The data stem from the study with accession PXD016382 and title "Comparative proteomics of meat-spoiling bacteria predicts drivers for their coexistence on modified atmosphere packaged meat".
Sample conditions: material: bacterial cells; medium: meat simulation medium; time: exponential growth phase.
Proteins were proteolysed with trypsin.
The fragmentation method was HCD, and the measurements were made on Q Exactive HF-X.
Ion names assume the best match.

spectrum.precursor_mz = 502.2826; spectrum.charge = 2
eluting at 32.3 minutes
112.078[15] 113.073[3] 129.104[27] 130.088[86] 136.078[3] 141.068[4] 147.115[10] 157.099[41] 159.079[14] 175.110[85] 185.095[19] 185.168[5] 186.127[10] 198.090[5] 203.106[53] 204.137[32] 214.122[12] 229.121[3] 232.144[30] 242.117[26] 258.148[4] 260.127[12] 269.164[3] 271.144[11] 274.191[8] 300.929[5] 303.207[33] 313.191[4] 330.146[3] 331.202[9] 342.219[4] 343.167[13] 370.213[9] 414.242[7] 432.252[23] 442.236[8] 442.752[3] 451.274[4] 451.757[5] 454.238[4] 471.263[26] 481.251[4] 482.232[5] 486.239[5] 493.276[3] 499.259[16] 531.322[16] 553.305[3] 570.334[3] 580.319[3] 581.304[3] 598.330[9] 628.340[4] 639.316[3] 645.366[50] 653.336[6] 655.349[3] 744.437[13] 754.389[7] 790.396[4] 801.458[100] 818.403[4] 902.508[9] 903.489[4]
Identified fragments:
147.115,y1 +K
204.137,y2 +G
303.207,y3 +V
432.252,y4 +E
531.322,y5 +V
645.366,y6 +N
744.437,y7 +V
801.458,y8 +G
902.508,y9 +T
451.757,y9++
203.106,b2 +TT
260.127,b3 +G
129.104,y1-H2O
130.088,y1-NH3
186.127,y2-H2O
414.242,y4-H2O
628.340,y6-NH3
442.752,y9-H2O++
185.095,b2-H2O
242.117,b3-H2O
175.110,a2
493.276,prec-H2O++
141.068,internal TG-H2O
157.099,internal GV
159.079,internal TG
214.122,internal VN
229.121,internal VE
258.148,internal TGV
271.144,internal GVN
313.191,internal VNV
343.167,internal NVE
370.213,internal GVNV
442.236,internal VNVE
Possible identities:
  TTGVNVEVGK [firm, 99%]
Elemental formula: C42H74N12O16
Calculated monoisotopic mass: 1002.5346 Da
Explained intensity: 78%
Bonds covered: 9 of 9
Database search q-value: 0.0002
Observed mass: 1002.551 Da
Order not shown by the fragments: none